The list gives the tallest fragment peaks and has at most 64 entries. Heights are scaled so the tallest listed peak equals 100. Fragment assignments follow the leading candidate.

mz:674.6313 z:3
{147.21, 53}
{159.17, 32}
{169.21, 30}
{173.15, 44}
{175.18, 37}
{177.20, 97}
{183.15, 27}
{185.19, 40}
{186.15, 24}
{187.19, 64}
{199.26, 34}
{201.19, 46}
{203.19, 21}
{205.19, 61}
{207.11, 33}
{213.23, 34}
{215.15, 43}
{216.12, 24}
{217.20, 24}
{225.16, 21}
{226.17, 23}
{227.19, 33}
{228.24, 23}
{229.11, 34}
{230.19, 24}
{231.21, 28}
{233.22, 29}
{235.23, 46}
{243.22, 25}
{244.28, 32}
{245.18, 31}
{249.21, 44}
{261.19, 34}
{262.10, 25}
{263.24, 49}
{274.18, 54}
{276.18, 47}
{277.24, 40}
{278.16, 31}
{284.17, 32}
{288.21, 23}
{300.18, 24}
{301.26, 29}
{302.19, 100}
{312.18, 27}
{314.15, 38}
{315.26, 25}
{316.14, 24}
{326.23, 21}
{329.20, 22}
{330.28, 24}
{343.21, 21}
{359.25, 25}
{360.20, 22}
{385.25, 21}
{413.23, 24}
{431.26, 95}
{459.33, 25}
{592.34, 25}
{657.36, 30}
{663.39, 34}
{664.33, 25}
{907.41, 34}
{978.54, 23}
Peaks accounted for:
147.21	y1 +K
175.18	y3++ +AM
592.34	y5 +EN
663.39	y6 +A
907.41	y8 +DE
978.54	y9 +A
205.19	b2 +GF
276.18	b3 +A
187.19	b2-H2O
177.20	a2
Match: GFAYVEFETADEAENAMK, probability 99%
PTMs: none
Molecular formula: C89H128N20O32S
Error: -0.2 ppm
Cleavages seen: 8 of 17
Taxon: Apis mellifera
Precursor neutral mass: 2020.872 Da

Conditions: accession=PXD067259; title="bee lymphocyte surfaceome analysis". Species of origin: Apis mellifera. Experimental condition: material: hemocytes; extract: cell-surface tryptic shaving peptides. The peptides come from proteins digested with trypsin. Data were collected with HCD fragmentation on Orbitrap Exploris 240. MS2 resolution: low (0.5 m/z tolerance).